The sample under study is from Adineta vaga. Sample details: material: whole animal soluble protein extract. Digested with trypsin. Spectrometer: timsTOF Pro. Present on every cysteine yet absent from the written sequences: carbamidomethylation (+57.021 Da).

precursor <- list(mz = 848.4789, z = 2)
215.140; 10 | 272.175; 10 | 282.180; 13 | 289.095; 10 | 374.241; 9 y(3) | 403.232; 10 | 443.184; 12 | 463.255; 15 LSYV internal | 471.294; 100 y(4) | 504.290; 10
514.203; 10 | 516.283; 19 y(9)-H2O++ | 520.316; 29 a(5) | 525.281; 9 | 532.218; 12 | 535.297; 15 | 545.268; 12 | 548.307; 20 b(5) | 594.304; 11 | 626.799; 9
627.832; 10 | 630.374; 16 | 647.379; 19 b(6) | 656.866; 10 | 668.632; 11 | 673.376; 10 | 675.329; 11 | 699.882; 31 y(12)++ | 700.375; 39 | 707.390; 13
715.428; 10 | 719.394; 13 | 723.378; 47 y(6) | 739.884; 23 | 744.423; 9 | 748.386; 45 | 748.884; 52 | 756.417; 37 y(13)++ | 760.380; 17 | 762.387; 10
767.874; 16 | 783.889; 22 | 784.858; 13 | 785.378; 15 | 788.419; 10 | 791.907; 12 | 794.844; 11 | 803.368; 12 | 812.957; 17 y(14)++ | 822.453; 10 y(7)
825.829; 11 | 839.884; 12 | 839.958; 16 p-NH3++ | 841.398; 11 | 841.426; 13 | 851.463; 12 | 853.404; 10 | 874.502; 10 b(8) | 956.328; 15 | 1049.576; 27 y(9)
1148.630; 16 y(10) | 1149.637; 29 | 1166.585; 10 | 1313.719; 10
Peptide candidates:
* AILSYVLNVHDPNLK (99%)
Molecular formula: C78H126N20O22; Calculated mass: 1694.9356 Da; Precursor error: +4.5 ppm; Bond coverage: 9 of 14; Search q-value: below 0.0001; Observed mass: 1694.943 Da; Residues whose order the peaks leave open: S4-Y5, L7-N8, H10-D11, N13-K15